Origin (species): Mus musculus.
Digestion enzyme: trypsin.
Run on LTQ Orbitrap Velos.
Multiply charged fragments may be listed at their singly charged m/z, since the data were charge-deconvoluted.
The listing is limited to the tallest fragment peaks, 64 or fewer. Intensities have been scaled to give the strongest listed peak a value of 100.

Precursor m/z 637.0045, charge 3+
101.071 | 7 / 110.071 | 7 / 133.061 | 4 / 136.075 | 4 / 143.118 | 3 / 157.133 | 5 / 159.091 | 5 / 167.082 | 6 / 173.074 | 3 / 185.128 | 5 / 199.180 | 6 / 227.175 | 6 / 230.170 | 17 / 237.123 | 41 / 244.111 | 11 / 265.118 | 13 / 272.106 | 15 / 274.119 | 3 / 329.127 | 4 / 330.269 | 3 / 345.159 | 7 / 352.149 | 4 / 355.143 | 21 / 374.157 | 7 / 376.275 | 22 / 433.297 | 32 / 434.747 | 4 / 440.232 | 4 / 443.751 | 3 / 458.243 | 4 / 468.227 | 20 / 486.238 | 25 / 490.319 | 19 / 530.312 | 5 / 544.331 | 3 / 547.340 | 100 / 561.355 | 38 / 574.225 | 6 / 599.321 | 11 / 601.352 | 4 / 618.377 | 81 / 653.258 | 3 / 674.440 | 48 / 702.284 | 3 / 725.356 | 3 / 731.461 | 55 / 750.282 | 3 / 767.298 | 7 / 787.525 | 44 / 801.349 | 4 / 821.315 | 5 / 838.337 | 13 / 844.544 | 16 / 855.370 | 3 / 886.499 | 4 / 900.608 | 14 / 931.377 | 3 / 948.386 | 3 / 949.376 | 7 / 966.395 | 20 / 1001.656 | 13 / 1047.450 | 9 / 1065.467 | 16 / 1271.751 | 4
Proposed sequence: TYSWDNAQVILAGNK(tmt)
Match probability: 0.99
Runners-up: -
Mods: a TMT 6/10/11-plex tag on K15; Elemental formula: C83[13C]4H134N21[15N]O26; Monoisotopic mass: 1907.9944 Da; Intensity explained: 57%; Backbone bonds with an ion: 12 of 14; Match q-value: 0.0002; Organism: Mus musculus; Neutral mass: 1907.992 Da
Labelled peaks:
- imm. Q, 101.071
- imm. Y, 136.075
- int LA-CO, 157.133
- imm. W, 159.091
- int LA, 185.128
- int IL-CO, 199.180
- int IL, 227.175
- intact tag, 230.170
- a2, 237.123
- b2, 265.118
- int SW, 274.119
- b3, 352.149
- y1, 376.275
- y2, 490.319
- y3-NH3, 530.312
- y3, 547.340
- y4-NH3, 601.352
- y4, 618.377
- b5, 653.258
- y5, 731.461
- b6, 767.298
- b7-NH3, 821.315
- b7, 838.337
- y6, 844.544
- b8-H2O, 948.386
- b8-NH3, 949.376
- b8, 966.395
- b9-H2O, 1047.450
- b9, 1065.467